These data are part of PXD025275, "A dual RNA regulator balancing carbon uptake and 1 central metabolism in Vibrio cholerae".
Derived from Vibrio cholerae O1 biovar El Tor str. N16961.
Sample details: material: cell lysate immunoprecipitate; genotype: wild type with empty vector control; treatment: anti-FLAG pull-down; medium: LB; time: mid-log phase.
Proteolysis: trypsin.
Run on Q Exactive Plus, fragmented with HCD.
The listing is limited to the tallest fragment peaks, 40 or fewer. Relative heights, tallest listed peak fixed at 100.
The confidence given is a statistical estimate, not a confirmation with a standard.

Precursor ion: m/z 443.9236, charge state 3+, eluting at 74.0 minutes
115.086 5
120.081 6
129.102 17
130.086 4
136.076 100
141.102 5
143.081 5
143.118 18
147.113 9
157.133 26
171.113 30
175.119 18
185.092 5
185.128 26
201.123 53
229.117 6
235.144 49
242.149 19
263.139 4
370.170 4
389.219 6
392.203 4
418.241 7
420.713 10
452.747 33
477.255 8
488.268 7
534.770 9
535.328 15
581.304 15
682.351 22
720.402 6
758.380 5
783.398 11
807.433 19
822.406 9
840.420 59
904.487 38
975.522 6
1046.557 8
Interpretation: LAVAAPSANPYKK (99%)
Mods: none
Matched intensity: 58%
Cleavages seen: 8 of 12
Source protein: Threonylcarbamoyl-AMP synthase (VC_1079, Q9KT26)
Protein positions: 143-155
Precursor neutral mass: 1328.749 Da
Order taken from the database: L1-A2, A8-N9, P10-K12
Interpreted peaks: int AA-CO = 115.086 | y1-H2O = 129.102 | y1-NH3 = 130.086 | imm Y = 136.076 | int AA = 143.081 | int AV-CO = 143.118 | y1 = 147.113 | a2 = 157.133 | int AV = 171.113 | int PS = 185.092 | b2 = 185.128 | int AVA = 242.149 | int PSAN = 370.170 | int PYK = 389.219 | y8 2+ = 452.747 | y9 2+ = 488.268 | y4 = 535.328 | y6 = 720.402 | y7 = 807.433 | y8 = 904.487 | y9 = 975.522 | y10 = 1046.557